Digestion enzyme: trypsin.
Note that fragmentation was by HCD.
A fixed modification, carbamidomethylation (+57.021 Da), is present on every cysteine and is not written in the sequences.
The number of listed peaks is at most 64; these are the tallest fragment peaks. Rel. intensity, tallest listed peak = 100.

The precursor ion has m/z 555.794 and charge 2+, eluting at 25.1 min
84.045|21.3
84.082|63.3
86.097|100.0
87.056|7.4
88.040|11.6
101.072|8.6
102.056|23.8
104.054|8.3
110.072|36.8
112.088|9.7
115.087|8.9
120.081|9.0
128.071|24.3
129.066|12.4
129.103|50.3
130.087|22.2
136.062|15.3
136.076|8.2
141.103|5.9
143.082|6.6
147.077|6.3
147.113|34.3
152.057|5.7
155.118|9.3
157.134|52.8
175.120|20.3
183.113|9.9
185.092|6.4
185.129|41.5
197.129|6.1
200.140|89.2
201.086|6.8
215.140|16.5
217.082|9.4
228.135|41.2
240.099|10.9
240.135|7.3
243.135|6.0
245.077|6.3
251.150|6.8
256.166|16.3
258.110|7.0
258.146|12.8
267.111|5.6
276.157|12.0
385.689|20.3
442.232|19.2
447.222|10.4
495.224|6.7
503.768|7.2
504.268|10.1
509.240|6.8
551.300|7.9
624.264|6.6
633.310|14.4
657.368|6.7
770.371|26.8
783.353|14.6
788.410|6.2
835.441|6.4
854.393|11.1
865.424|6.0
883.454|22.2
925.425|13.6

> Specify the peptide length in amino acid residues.
9 residues.

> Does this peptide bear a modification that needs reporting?
No modifications to list.

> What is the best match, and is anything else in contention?
1. NIIHEEVEK	0.99

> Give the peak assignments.
- imm E-18, 84.045
- imm K-17, 84.082
- imm L/I, 86.097
- a1, 87.056
- imm E, 102.056
- imm H, 110.072
- y1-18, 129.103
- y1-17, 130.087
- y1, 147.113
- a2, 200.140
- b2, 228.135
- int(IH), 251.150
- y2-18, 258.146
- int(HE), 267.111
- y2, 276.157
- y6^2, 385.689
- y7^2, 442.232
- int(HEEV), 495.224
- y4, 504.268
- int(IHEE), 509.240
- y5, 633.310
- y6, 770.371
- b7, 835.441
- y7, 883.454

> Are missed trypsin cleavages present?
It has none.

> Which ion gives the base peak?
The ion at m/z 86.097 is imm L/I, corresponding to the immonium ion of leucine or isoleucine.

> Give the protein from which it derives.
Interferon-induced GTP-binding protein Mx2 (MX2, P20592), residues 474 to 482.

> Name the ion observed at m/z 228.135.
The ion b2 gives the peak at m/z 228.135; it corresponds to the first 2 residues (NI), charge 1+.